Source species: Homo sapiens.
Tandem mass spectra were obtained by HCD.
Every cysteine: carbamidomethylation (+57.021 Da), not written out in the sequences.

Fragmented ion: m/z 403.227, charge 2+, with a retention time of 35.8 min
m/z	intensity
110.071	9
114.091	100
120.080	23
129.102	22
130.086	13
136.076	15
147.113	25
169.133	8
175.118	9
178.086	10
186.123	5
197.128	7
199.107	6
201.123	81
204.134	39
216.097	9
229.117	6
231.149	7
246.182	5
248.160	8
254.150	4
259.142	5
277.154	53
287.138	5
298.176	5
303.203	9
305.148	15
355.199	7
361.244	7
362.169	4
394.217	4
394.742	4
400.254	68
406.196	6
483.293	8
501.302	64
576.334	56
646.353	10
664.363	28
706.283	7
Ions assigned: y1+ 147.11 | y2+ 204.13 | y3+ 303.20 | y4+ 400.25 | y5+ 501.30 | y6+ 664.36 | b2+ 305.15 | b3+ 406.20 | y1-H2O+ 129.10 | y1-NH3+ 130.09 | y2-H2O+ 186.12 | y5-H2O+ 483.29 | y6-H2O+ 646.35 | b2-H2O+ 287.14 | a1+ 114.09 | a2+ 277.15 | precursor-H2O++ 394.22 | int. PV-CO 169.13 | int. PV 197.13 | int. TP 199.11 | int. PVG 254.15 | int. TPV 298.18 | int. TPVG 355.20 | int. YTP 362.17 | immonium Y 136.08
Assignment: [Acetyl]-VYTPVGK
Conf.: almost certain, 99%
Modified residues: acetylation on the N-terminus
Share of listed intensity explained: 68%
Precursor neutral mass: 804.439 Da